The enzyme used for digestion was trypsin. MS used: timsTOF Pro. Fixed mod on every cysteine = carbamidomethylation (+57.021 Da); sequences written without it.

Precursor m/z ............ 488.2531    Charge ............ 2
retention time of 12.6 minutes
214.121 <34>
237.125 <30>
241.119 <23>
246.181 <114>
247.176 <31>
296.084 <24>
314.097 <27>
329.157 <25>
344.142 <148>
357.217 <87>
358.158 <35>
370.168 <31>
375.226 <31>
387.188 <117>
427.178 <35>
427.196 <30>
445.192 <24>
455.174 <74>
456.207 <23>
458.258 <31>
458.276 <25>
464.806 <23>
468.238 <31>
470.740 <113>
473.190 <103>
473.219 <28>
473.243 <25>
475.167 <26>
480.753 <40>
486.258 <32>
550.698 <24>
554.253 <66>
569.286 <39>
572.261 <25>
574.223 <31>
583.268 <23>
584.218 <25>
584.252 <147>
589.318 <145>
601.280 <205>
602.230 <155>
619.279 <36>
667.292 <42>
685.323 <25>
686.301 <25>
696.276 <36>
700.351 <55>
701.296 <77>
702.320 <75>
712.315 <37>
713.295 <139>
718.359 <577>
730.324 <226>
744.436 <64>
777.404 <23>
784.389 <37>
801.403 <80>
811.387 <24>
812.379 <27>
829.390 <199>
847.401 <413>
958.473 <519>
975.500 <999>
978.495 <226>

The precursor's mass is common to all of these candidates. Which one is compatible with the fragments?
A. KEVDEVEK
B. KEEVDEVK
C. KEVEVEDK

Selected: B, KEEVDEVK. Matched b and y ions by option: 7 for A, 10 for B and 5 for C.

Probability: 99%
Ion assignments: b2-NH3 241.119 | y2 246.181 | EVD internal 344.142 | y3-H2O 357.217 | EEV internal 358.158 | y3 375.226 | b3 387.188 | a4 458.258 | b4-H2O 468.238 | EEVD internal 473.190 | y4-NH3 473.219 | b4 486.258 | b5-H2O 583.268 | b5-NH3 584.252 | y5 589.318 | b5 601.280 | y6-H2O 700.351 | b6-H2O 712.315 | b6-NH3 713.295 | y6 718.359 | b6 730.324 | a7 801.403 | b7-H2O 811.387 | b7-NH3 812.379 | b7 829.390 | y7 847.401 | prec 975.500